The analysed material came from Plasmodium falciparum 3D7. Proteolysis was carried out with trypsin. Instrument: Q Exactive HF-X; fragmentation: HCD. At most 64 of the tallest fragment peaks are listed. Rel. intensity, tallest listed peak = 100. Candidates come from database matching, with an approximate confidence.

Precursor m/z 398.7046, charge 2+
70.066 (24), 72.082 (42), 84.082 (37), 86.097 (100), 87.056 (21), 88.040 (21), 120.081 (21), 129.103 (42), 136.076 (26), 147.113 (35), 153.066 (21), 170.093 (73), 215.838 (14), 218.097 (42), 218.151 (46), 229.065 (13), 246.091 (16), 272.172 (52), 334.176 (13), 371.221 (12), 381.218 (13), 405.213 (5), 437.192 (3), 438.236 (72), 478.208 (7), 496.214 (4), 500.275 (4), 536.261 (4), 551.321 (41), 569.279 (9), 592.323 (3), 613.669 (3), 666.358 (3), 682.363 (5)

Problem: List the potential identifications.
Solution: NMIGYAK [0.99]

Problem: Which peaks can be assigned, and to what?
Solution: 147.113 y(1), 218.151 y(2), 381.218 y(3), 438.236 y(4), 551.321 y(5), 682.363 y(6), 246.091 b(2), 129.103 y(1)-H2O, 229.065 b(2)-NH3, 87.056 a(1), 218.097 a(2), 334.176 IGY internal, 405.213 IGYA internal, 84.082 Imm-K-NH3, 86.097 Imm-L/I, 136.076 Imm-Y

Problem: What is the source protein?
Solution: Spermidine synthase (PF3D7_1129000, Q8II73), residues 242 to 248.

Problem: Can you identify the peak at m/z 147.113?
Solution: The peak at m/z 147.113 is assigned to y(1), which represents the last residue (K), charge 1+.

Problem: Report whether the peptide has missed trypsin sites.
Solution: Count: 0.